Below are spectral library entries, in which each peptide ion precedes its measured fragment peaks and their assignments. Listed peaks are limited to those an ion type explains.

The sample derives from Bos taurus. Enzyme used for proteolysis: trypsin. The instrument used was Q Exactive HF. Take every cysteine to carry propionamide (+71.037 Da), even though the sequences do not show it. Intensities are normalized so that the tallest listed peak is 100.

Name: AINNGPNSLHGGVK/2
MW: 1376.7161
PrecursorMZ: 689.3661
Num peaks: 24
110.071 9 imm. H
129.102 15 y1-H2O
147.112 27 y1
157.134 100 a2
185.128 37 b2
229.093 28 int. NN
286.112 12 int. NNG
299.171 17 b3
303.203 9 y3
360.226 38 y4
454.750 16 y9++
483.259 15 y10++
497.283 30 y5
540.279 9 y11++
588.792 23 y12-NH3++
597.301 23 y12++
610.365 10 y6
680.855 11 parent-NH3++
697.403 11 y7
908.486 59 y9
965.510 55 y10
1079.556 29 y11
1176.556 12 y12-NH3
1193.615 12 y12
Confidence in the match: very high, 99%

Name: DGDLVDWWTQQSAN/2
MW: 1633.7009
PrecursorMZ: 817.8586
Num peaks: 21
133.061 100 y1
159.092 37 imm. W
173.056 13 b2
187.071 24 y2-NH3
204.098 30 y2
286.142 12 int. GDL
288.083 100 b3
291.132 13 y3
328.189 11 int. DLV
358.170 26 int. TQQ
373.172 37 a4
401.168 81 b4
402.166 18 y4-NH3
419.188 32 y4
472.242 14 a5
488.193 17 int. DWW
500.236 25 b5
597.250 12 b6-H2O
615.261 17 b6
648.294 19 y6
801.337 21 b7
Confidence in the match: very high, 99%